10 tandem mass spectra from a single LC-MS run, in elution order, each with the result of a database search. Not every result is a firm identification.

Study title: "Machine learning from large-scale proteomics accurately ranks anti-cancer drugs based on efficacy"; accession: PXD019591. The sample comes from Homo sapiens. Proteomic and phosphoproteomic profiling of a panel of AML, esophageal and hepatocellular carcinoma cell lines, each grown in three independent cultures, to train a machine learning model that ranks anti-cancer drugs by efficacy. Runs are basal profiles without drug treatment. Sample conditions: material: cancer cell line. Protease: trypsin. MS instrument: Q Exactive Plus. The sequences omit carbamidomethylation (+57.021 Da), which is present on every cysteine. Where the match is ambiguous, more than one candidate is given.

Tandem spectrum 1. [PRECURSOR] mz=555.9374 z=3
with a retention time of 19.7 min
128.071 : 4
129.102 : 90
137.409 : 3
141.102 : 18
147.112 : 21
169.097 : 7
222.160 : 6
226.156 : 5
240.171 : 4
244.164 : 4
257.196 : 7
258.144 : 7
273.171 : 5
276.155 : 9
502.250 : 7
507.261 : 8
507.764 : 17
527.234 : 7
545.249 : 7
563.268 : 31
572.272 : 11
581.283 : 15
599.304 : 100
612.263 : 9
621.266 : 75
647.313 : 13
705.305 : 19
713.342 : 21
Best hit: KKPAPGPHSS[Phospho]PPEEK
Probability: 0.65
Other possibilities: KKPAPGPHS[Phospho]SPPEEK (0.25)
Neutral mass: 1664.790 Da
Fragment matches under the best match:
129.10,b2(2+)
141.10,internal PA-CO
147.11,y1
169.10,internal PA
226.16,internal KP
240.17,b2-NH3
257.20,b2
258.14,y2-H2O
276.16,y2
502.25,y4
572.27,y11-H3PO4(2+)
599.30,y5
612.26,y11-H2O(2+)
621.27,y11(2+)
705.31,y13(2+)

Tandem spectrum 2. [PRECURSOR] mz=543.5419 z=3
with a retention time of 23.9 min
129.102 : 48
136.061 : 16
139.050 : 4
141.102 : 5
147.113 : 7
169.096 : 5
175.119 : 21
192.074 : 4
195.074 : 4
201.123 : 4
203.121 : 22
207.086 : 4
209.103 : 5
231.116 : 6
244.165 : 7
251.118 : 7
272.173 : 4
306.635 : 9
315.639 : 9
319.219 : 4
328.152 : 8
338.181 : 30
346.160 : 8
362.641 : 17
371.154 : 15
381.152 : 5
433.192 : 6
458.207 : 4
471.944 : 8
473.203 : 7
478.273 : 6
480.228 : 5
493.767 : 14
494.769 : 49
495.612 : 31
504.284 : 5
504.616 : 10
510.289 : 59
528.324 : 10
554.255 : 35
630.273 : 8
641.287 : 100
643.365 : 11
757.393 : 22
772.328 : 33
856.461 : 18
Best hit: AHHSS[Phospho]QEMSSEYR
Probability: 0.85
Other possibilities: AHHS[Phospho]SQEMSSEYR (0.10)
Modifications: phosphorylation on S5; Neutral mass: 1627.604 Da
Fragment matches under the best match:
175.12,y1
209.10,b2
315.64,b6-H3PO4(2+)
328.15,b3-H2O
338.18,y2
346.16,b3
433.19,b4
554.26,y4
630.27,b6-H3PO4
641.29,y5
772.33,y6

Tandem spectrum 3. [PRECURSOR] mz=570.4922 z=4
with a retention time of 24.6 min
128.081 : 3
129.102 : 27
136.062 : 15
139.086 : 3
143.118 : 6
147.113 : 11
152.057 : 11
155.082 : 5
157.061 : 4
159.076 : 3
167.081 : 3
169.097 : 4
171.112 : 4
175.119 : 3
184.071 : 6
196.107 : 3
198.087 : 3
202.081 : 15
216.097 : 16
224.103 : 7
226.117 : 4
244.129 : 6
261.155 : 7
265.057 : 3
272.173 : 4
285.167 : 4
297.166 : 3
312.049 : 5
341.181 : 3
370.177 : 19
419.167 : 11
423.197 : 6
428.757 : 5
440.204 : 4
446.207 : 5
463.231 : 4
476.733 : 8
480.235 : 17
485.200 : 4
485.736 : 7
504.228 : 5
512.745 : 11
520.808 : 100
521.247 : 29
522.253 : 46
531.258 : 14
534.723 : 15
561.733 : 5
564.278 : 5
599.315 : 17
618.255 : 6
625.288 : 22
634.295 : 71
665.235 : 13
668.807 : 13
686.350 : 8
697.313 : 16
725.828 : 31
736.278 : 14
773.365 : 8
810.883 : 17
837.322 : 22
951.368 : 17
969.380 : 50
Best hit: NSGSSQGLGGS[Phospho]PGSHSHTTMANK
Probability: 0.70
Other possibilities: NSGSSQGLGGSPGSHS[Phospho]HTTMANK (0.15); NSGSSQGLGGSPGSHSHT[Phospho]TMANK (0.05); NSGSSQGLGGSPGS[Phospho]HSHTTMANK (0.05)
Neutral mass: 2277.940 Da
Fragment matches under the best match:
129.10,y1-H2O
147.11,y1
184.07,b2-H2O
202.08,b2
244.13,y2-NH3
261.16,y2
423.20,y12(3+)
446.21,y4-NH3
463.23,y4
564.28,y5
625.29,y12-H2O(2+)
634.30,y12(2+)
668.81,y13-H3PO4(2+)
697.31,y14-H3PO4(2+)
725.83,y15-H3PO4(2+)
810.88,y17-H3PO4(2+)

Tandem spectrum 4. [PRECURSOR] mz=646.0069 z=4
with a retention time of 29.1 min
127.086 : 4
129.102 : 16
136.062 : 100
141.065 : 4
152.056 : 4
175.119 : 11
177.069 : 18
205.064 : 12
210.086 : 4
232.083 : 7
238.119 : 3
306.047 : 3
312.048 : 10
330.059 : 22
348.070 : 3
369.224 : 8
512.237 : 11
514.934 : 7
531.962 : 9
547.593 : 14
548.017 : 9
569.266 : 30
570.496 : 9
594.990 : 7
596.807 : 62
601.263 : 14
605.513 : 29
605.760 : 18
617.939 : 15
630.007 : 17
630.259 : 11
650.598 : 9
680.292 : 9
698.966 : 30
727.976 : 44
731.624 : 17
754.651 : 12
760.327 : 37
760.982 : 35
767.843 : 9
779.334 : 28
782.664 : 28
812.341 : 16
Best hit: M[Oxidation]GPSGGEGMEPERRDS[Phospho]QDGSSYR
Probability: 0.65
Other possibilities: M[Oxidation]GPS[Phospho]GGEGMEPERRDSQDGSSYR (0.20)
Neutral mass: 2579.998 Da
Fragment matches under the best match:
141.07,b2-CH4SO
175.12,y1
177.07,a2
205.06,b2
238.12,b3-CH4SO
569.27,y5
594.99,y21(4+)
630.01,precursor-CH4SO(4+)
630.26,precursor-CH4SO(4+) 13C
650.60,y16(3+)
731.62,y19(3+)
767.84,y13-H3PO4(2+)

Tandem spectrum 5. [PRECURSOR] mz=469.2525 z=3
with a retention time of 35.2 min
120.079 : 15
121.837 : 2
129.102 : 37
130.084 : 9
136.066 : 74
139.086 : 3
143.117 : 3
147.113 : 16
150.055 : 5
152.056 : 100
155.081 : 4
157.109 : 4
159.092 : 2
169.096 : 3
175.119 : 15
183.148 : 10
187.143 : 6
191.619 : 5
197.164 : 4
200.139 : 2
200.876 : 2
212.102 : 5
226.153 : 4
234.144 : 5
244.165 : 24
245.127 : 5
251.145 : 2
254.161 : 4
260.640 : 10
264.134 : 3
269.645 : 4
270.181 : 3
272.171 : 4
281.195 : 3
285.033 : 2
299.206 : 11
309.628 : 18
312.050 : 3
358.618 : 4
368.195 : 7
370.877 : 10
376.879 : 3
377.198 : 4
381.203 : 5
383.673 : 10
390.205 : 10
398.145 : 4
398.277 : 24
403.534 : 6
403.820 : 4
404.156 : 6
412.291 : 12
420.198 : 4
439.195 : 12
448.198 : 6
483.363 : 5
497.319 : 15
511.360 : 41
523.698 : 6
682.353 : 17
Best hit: KAVVLPGGTATS[Phospho]PK
Probability: 0.55
Other possibilities: KAVVLPGGTAT[Phospho]SPK (0.20); KAVVLPGGT[Phospho]ATSPK (0.15)
Neutral mass: 1404.736 Da
Fragment matches under the best match:
129.10,y1-H2O
130.08,y1-NH3
147.11,y1
200.14,b2
212.10,internal PGG
226.15,y2-H2O
244.17,y2
270.18,internal AVV
281.20,b3-H2O
299.21,b3
398.28,b4
439.20,y9-H2O(2+)
448.20,y9(2+)
483.36,a5
511.36,b5

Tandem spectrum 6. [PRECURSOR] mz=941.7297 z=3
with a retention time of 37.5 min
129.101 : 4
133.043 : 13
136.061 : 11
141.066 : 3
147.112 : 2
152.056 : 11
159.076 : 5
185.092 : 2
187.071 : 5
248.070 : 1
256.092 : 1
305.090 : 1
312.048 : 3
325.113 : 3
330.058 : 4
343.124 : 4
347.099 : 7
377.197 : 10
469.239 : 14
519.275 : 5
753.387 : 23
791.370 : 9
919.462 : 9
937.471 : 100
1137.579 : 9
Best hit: GECSGPATVNNSS[Phospho]DTESIPSPHTEAAK
Probability: 0.25
Other possibilities: GECSGPATVNNS[Phospho]SDTESIPSPHTEAAK (0.25); GECS[Phospho]GPATVNNSSDTESIPSPHTEAAK (0.15); GECSGPAT[Phospho]VNNSSDTESIPSPHTEAAK (0.10)
Neutral mass: 2822.167 Da
Fragment matches under the best match:
129.10,y1-H2O
133.04,imm(C(cam))
147.11,y1
159.08,a2
185.09,internal PS
187.07,b2
248.07,internal CS
305.09,internal CSG
347.10,b3
377.20,y7(2+)
469.24,y9(2+)
519.28,y5
753.39,y7
919.46,y9-H2O
937.47,y9
1137.58,y11

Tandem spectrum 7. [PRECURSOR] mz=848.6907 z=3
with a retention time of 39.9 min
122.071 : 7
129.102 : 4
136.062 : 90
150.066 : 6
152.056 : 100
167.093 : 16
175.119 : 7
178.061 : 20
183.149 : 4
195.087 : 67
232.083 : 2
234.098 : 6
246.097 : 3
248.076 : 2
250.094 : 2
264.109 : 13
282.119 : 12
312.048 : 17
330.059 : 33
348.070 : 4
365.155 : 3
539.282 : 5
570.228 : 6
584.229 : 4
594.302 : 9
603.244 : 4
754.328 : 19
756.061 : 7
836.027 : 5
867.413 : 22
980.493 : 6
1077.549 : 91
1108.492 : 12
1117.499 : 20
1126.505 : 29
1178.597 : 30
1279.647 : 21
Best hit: GHSTGYES[Phospho]DNHTTPILCGAQYR
Probability: 0.90
Other possibilities: GHST[Phospho]GYESDNHTTPILCGAQYR (0.05)
Modifications: phosphorylation on S8; Neutral mass: 2543.050 Da
Fragment matches under the best match:
167.09,a2
175.12,y1
195.09,b2
264.11,b3-H2O
282.12,b3
365.16,b4-H2O
539.28,y9(2+)
584.23,b11-H3PO4(2+)
594.30,y5
754.33,y6
867.41,y7
980.49,y8
1077.55,y9
1126.51,y20-H3PO4(2+)
1178.60,y10
1279.65,y11

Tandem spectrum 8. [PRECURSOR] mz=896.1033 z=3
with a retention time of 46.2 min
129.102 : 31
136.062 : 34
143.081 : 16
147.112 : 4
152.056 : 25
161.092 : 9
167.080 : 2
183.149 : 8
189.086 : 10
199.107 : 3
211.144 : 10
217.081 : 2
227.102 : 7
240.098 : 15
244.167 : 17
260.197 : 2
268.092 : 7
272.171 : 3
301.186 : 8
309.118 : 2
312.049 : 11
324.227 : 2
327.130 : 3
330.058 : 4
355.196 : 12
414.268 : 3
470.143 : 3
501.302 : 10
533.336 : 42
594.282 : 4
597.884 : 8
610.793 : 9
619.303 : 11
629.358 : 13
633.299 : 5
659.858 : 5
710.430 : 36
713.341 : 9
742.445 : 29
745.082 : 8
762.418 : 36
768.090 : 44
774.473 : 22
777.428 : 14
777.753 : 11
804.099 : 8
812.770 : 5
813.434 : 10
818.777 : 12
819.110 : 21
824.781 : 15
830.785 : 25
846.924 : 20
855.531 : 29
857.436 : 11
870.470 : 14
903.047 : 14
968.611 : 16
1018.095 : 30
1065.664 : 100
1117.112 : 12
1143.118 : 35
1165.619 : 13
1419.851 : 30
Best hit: TSS[Phospho]S[Phospho]ETEEKKPEKPLILQSLGPK
Probability: 0.60
Other possibilities: T[Phospho]SSS[Phospho]ETEEKKPEKPLILQSLGPK (0.10); T[Phospho]S[Phospho]SSETEEKKPEKPLILQSLGPK (0.05); T[Phospho]SS[Phospho]SETEEKKPEKPLILQSLGPK (0.05)
Neutral mass: 2685.288 Da
Fragment matches under the best match:
129.10,y1-H2O
147.11,y1
161.09,a2
183.15,internal PL-CO
189.09,b2
199.11,internal PE-CO
211.14,internal PL
227.10,internal PE
244.17,y2
301.19,y3
324.23,internal PLI
355.20,internal KPE
414.27,y4
501.30,y5
533.34,y10(2+)
629.36,y6
710.43,y13(2+)
742.45,y7
774.47,y14(2+)
855.53,y8
903.05,y16(2+)
968.61,y9
1018.10,y18(2+)
1065.66,y10
1117.11,y20-H3PO4(2+)
1419.85,y13

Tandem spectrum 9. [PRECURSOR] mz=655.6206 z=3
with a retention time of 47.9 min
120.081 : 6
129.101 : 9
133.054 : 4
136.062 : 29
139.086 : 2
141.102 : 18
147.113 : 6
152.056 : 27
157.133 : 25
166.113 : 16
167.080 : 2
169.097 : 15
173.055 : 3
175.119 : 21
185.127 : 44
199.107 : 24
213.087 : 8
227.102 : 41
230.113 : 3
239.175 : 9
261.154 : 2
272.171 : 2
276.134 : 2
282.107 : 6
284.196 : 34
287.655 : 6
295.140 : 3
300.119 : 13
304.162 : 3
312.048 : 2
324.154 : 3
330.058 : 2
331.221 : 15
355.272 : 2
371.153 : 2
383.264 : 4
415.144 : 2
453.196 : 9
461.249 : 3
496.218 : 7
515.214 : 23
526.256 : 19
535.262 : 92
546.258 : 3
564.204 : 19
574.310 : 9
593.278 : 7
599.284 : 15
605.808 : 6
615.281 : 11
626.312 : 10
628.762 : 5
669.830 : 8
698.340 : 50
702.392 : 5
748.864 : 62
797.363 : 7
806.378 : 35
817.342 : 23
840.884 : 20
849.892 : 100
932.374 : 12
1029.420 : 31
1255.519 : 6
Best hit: APSDTGSLS[Phospho]PPWDQDRR
Probability: 0.98
Modifications: phosphorylation on S9; Neutral mass: 1963.840 Da
Fragment matches:
141.10,a2
166.11,y2(2+)
169.10,b2
175.12,y1
282.11,internal PSD-H2O
287.66,y4(2+)
300.12,internal PSD
331.22,y2
371.15,b4
496.22,internal PPWD
526.26,y8-H2O(2+)
535.26,y8(2+)
574.31,y4
626.31,y10-H3PO4(2+)
669.83,y11-H3PO4(2+)
698.34,y12-H3PO4(2+)
748.86,y13-H3PO4(2+)
806.38,y14-H3PO4(2+)
849.89,y15-H3PO4(2+)

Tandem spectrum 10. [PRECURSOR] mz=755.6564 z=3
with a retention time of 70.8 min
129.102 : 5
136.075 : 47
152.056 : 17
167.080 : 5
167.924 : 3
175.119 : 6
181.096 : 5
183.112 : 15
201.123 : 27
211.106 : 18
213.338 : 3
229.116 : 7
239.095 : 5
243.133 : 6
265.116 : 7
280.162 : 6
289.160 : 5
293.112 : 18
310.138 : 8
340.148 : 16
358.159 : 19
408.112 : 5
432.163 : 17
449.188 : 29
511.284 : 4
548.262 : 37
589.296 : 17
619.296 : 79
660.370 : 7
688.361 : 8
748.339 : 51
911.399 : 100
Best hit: EVELPT[Phospho]EPS[Phospho]LVYEAVCNR
Probability: 0.99
Modifications: phosphorylation on T6 and phosphorylation on S9; Neutral mass: 2263.947 Da
Fragment matches:
136.08,imm(Y)
175.12,y1
201.12,a2
211.11,b2-H2O
229.12,b2
243.13,internal EL
265.12,internal YE-CO
289.16,y2
293.11,internal YE
340.15,b3-H2O
358.16,b3
408.11,internal PT[Phospho]E
432.16,y3-NH3
449.19,y3
548.26,y4
619.30,y5
748.34,y6
911.40,y7